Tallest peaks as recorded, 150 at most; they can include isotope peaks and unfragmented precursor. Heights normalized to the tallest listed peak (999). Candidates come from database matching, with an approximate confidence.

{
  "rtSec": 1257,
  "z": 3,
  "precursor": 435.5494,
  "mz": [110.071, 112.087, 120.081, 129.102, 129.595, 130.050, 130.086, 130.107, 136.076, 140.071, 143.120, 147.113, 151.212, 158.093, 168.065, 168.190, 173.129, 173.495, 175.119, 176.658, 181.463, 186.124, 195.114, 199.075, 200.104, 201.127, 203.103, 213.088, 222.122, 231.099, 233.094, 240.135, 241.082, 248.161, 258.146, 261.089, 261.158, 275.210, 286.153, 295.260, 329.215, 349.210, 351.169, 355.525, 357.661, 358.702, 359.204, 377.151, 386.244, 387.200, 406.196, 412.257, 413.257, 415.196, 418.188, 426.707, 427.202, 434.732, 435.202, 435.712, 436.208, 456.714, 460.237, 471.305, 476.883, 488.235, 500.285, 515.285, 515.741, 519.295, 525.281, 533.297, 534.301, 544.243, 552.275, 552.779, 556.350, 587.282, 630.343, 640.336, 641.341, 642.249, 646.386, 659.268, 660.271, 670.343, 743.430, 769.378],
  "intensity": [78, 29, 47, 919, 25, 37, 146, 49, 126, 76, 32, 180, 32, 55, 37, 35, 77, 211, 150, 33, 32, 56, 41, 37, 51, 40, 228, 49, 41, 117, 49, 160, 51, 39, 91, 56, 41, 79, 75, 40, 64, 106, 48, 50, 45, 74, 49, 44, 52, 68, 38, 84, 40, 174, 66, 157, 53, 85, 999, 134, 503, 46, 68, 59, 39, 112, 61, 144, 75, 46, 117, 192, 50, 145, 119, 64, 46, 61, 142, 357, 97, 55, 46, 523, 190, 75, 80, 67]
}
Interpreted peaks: y1 +K = 147.113, y2 +K = 275.210, y4 +EE = 533.297, y5 +I = 646.386, b2 +RE = 286.153, b3 +E = 415.196, b4 +E = 544.243, b5 +D = 659.268, y1-H2O = 129.102, y1-NH3 = 130.086, y2-NH3++ = 129.595, y3-H2O = 386.244, y4-H2O = 515.285, y4-H2O++ = 258.146, b5-NH3 = 642.249, a3 = 387.200, imm(R-NH3) = 112.087, y4 13C = 534.301, b5 13C = 660.271
Rank 1: REEEDIEEKK (confidence 99%)
Modified residues: none; Elemental formula: C53H89N15O23; Theoretical neutral mass: 1303.6256 Da; Matched intensity: 33%; Bond coverage: 7 of 9; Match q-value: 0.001; Source protein: Protein diaphanous homolog 3 (DIAPH3, Q9NSV4); Observed mass: 1303.626 Da; Residues the ladder does not order: R1-E2

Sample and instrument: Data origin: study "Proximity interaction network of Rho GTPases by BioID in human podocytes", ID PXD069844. The specimen is from Homo sapiens. Conditions of this sample: material: immortalized podocytes, streptavidin pulldown; treatment: BioID bait Cdc42; genotype: wild type. Digestion protease: trypsin. The peptides were measured on Orbitrap Fusion.